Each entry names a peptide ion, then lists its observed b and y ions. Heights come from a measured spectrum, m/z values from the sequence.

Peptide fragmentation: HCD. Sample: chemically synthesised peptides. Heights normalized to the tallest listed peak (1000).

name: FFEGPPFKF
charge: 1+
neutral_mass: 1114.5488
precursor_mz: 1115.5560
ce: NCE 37
productMz: [294.181, 295.144, 424.187, 441.250, 481.208, 538.302, 635.355, 675.314, 692.377, 968.488]
height: [606, 426, 97, 89, 83, 337, 1000, 79, 194, 141]
label: ["y2", "b2", "b3", "y3", "b4", "y4", "y5", "b6", "y6", "y8"]

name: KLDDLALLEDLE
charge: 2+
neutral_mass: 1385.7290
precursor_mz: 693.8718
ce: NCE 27
productMz: [148.060, 242.186, 261.145, 357.213, 376.171, 385.226, 441.768, 472.240, 505.214, 506.290, 563.803, 585.324, 618.298, 620.345, 656.361, 731.382, 769.445, 802.419, 882.529, 915.503, 1011.572, 1126.599, 1239.683]
height: [849, 22, 604, 56, 184, 77, 220, 110, 199, 156, 220, 203, 187, 24, 391, 74, 880, 29, 519, 5, 233, 1000, 163]
label: ["y1", "b2", "y2", "b3", "y3", "b7++", "b8++", "b4", "y4", "b9++", "b10++", "b5", "y5", "b11++", "b6", "y6", "b7", "y7", "b8", "y8", "b9", "b10", "b11"]

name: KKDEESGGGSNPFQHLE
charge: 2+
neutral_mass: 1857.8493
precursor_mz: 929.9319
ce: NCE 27
productMz: [148.060, 257.197, 372.224, 398.203, 501.267, 526.262, 630.309, 667.305, 717.341, 731.334, 770.383, 774.363, 799.863, 831.384, 856.405, 865.884, 884.426, 888.406, 975.438, 1089.481, 1142.522, 1229.555, 1333.602, 1461.661]
height: [47, 91, 90, 406, 64, 75, 92, 24, 115, 98, 267, 58, 607, 27, 1000, 204, 55, 154, 50, 173, 83, 87, 65, 68]
label: ["y1", "b2", "b3", "y3", "b4", "y4", "b5", "b13++", "b6", "b14++", "y6", "b7", "b15++", "b8", "b16++", "y16++", "y7", "b9", "b10", "b11", "y11", "y12", "b13", "b14"]

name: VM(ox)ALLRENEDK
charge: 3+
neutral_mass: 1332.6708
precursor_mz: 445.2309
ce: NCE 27
productMz: [147.113, 247.111, 262.140, 318.148, 350.712, 395.688, 431.232, 452.230, 472.255, 505.225, 508.772, 536.776, 544.291, 594.290, 617.808, 634.268, 790.369, 903.453, 1016.537]
height: [96, 67, 139, 33, 2, 13, 7, 57, 6, 9, 116, 15, 1000, 4, 639, 9, 10, 19, 10]
label: ["y1", "b2", "y2", "b3", "b6++", "y6++", "b4", "y7++", "b8++", "y4", "y8++", "b9++", "y9++", "b10++", "y10++", "y5", "y6", "y7", "y8"]

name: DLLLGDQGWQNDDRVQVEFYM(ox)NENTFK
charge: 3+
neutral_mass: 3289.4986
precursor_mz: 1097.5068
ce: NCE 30
productMz: [147.113, 229.118, 294.181, 342.202, 395.229, 455.286, 509.272, 512.308, 627.335, 638.314, 752.357, 755.393, 812.415, 813.879, 899.393, 910.935, 968.449, 1025.962, 1062.456, 1082.984, 1115.032, 1147.013, 1209.525, 1240.053, 1268.563, 1332.593, 1338.567, 1390.106, 1391.624, 1418.617]
height: [54, 1000, 67, 857, 40, 113, 123, 39, 16, 41, 89, 34, 39, 15, 69, 32, 48, 33, 102, 59, 52, 58, 85, 39, 86, 34, 66, 19, 35, 92]
label: ["y1", "b2", "y2", "b3", "y3", "b4", "y4", "b5", "b6", "y5", "y6", "b7", "b8", "b14++", "y7", "y14++", "y15++", "y16++", "y8", "y17++", "b19++", "y18++", "y9", "y19++", "y20++", "y21++", "y10", "y22++", "b23++", "y23++"]

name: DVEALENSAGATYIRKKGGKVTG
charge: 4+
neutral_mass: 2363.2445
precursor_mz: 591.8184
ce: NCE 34
productMz: [177.087, 215.103, 216.134, 344.145, 404.250, 415.182, 436.598, 460.277, 461.272, 479.284, 502.963, 518.293, 522.338, 528.266, 531.974, 569.988, 603.870, 613.002, 646.388, 650.697, 654.393, 657.309, 674.376, 689.912, 717.390, 718.423, 753.941, 797.457, 854.479, 919.000, 975.542]
height: [171, 957, 70, 419, 36, 230, 25, 24, 35, 43, 42, 132, 40, 259, 68, 62, 95, 51, 91, 72, 321, 38, 39, 178, 70, 1000, 607, 541, 719, 542, 129]
label: ["y2", "b2", "y7+++", "b3", "y4", "b4", "y12+++", "y13+++", "y5", "y14+++", "y15+++", "y6", "y10++", "b5", "y16+++", "y17+++", "y11++", "y18+++", "y7", "y19+++", "y12++", "b6", "y20+++", "y13++", "y21+++", "y14++", "y15++", "y16++", "y17++", "y18++", "y19++"]

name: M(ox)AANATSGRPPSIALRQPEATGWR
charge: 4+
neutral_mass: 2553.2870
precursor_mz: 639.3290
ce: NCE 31
productMz: [175.119, 219.080, 290.117, 404.160, 408.704, 475.197, 560.306, 590.305, 607.325, 612.339, 631.346, 635.814, 642.844, 660.357, 694.040, 699.386, 717.719, 755.733, 779.412, 791.428, 803.091, 816.400, 839.955]
height: [46, 392, 222, 54, 13, 58, 40, 42, 46, 34, 191, 71, 18, 332, 816, 17, 633, 1000, 772, 30, 249, 45, 108]
label: ["y1", "b2", "b3", "b4", "y7++", "b5", "y15+++", "y5", "y10++", "y16+++", "y17+++", "b13++", "y11++", "y18+++", "y19+++", "y12++", "y20+++", "y21+++", "y22+++", "y14++", "y23+++", "y7", "y15++"]

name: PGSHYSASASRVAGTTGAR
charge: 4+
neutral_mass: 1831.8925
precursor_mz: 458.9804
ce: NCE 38
productMz: [155.081, 175.119, 190.090, 242.114, 271.622, 303.178, 315.138, 379.172, 404.225, 488.270, 523.789, 531.269, 560.280, 562.294, 567.305, 602.823, 633.331, 646.339, 727.871, 732.400]
height: [74, 356, 65, 52, 62, 118, 213, 461, 109, 106, 207, 100, 46, 163, 700, 592, 250, 1000, 462, 225]
label: ["b2", "y1", "b4++", "b3", "b5++", "y3", "b6++", "b4", "y4", "y10++", "y11++", "y16+++", "y17+++", "y6", "y12++", "y13++", "y7", "y14++", "y15++", "y8"]

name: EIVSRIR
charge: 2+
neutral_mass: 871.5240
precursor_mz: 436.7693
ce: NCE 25
productMz: [175.119, 243.134, 266.172, 288.203, 315.706, 342.202, 372.248, 444.304, 531.336, 585.336, 630.405, 698.420]
height: [588, 348, 26, 159, 220, 16, 1000, 18, 232, 206, 422, 404]
label: ["y1", "b2", "y4++", "y2", "y5++", "b3", "y6++", "y3", "y4", "b5", "y5", "b6"]

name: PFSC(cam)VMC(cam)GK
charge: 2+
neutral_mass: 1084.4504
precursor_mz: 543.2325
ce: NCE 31
productMz: [147.113, 204.134, 245.128, 332.160, 364.165, 377.656, 492.191, 494.706, 495.205, 591.260, 594.274, 754.304, 841.336, 988.405]
height: [80, 119, 260, 89, 269, 9, 51, 32, 259, 48, 133, 167, 1000, 528]
label: ["y1", "y2", "b2", "b3", "y3", "y6++", "b4", "y8++", "y4", "b5", "y5", "y6", "y7", "y8"]

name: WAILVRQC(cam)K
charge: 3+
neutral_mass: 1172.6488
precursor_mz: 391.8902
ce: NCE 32
productMz: [147.113, 258.124, 296.155, 307.143, 345.689, 371.208, 402.231, 435.202, 458.773, 494.292, 591.303, 690.372, 803.456, 916.540]
height: [162, 70, 20, 107, 148, 5, 702, 33, 345, 399, 293, 658, 1000, 33]
label: ["y1", "b2", "y4++", "y2", "y5++", "b3", "y6++", "y3", "y7++", "y8++", "y4", "y5", "y6", "y7"]

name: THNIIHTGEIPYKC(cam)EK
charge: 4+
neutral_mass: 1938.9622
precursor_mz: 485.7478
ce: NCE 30
productMz: [147.113, 239.114, 353.157, 358.696, 412.702, 436.186, 454.555, 466.241, 469.244, 502.251, 558.793, 564.281, 567.959, 579.325, 607.320, 612.800, 681.330, 727.344, 824.397]
height: [678, 729, 219, 283, 871, 338, 377, 757, 292, 1000, 453, 577, 278, 584, 278, 486, 468, 383, 765]
label: ["y1", "b2", "b3", "b6++", "y6++", "y3", "y11+++", "b4", "y7++", "b9++", "b10++", "y4", "y14+++", "b5", "b11++", "y10++", "y11++", "y5", "y6"]